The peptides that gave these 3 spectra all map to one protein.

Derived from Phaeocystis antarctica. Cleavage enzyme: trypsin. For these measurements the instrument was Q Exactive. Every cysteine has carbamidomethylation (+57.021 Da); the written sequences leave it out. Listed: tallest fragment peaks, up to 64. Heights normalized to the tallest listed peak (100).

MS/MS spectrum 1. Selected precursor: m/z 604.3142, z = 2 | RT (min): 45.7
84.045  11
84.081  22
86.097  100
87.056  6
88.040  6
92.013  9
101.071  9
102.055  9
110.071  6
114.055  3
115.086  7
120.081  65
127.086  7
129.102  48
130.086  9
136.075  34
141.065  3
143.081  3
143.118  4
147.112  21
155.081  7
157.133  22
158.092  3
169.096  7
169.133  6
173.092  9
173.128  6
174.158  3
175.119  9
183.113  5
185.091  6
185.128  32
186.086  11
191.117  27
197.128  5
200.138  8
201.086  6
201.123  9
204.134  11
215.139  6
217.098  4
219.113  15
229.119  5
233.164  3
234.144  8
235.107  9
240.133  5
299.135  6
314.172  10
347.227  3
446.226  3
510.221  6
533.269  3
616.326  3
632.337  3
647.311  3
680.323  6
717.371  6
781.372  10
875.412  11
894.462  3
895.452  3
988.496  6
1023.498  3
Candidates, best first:
1) LAELTGLSM(+15.99)EK, 99%
Fragment assignments:
84.045  immonium E-H2O
84.081  immonium K-NH3
86.097  immonium L/I
102.055  immonium E
129.102  y1-H2O
130.086  y1-NH3
147.112  y1
157.133  a2
185.128  b2
314.172  b3
446.226  y4-CH4SO
510.221  y4
616.326  y6-CH4SO
680.323  y6
717.371  y7-CH4SO
781.372  y7
894.462  y8
1023.498  y9

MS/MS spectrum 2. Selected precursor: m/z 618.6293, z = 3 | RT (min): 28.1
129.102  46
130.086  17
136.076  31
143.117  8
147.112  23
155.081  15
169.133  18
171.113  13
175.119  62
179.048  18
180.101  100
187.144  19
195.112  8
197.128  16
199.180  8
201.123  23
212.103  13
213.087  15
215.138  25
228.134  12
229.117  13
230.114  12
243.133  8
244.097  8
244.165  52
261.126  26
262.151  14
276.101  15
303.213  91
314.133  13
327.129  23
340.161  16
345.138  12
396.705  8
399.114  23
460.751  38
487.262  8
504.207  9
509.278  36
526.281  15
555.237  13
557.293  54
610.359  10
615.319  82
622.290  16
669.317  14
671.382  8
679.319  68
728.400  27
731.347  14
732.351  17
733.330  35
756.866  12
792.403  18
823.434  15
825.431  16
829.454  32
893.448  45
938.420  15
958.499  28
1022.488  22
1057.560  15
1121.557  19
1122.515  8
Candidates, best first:
1) IM(+15.99)QDTQVETLGGM(+15.99)DKR, 99%
Fragment assignments:
175.119  y1
197.128  b2-CH4SO
228.134  LGG internal
261.126  b2
303.213  y2
327.129  QDT-H2O internal
340.161  y6++
345.138  QDT internal
396.705  y7++
504.207  b4
615.319  y6-CH4SO
622.290  y5
669.317  b6-CH4SO
679.319  y6
728.400  y7-CH4SO
792.403  y7
829.454  y8-CH4SO
893.448  y8
1022.488  y9
1057.560  y10-CH4SO
1121.557  y10

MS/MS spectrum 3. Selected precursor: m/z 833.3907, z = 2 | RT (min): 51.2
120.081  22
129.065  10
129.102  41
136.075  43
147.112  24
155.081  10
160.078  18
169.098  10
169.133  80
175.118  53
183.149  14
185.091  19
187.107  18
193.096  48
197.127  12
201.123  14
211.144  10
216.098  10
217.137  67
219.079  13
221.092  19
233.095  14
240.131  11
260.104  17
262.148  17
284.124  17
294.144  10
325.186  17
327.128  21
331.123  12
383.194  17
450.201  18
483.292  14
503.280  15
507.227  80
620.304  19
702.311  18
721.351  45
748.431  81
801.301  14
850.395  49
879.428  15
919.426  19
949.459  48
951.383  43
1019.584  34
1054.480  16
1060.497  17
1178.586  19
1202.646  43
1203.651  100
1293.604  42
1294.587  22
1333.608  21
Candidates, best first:
1) IMQDTQVETLGGMDK, 99%
Fragment assignments:
129.102  y1-H2O
147.112  y1
217.137  a2
450.201  y4
507.227  y5
620.304  y6
721.351  y7
850.395  y8
949.459  y9
1060.497  y10-NH3
1178.586  y11
1293.604  y12

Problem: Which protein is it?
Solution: PCI domain-containing protein (PANT1444_LOCUS13796, A0A7S0EX62).

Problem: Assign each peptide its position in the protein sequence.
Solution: IMQDTQVETLGGMDK (190-204), IMQDTQVETLGGMDKR (190-205), LAELTGLSMEK (395-405).

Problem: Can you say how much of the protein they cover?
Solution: 27/473 residues (6%).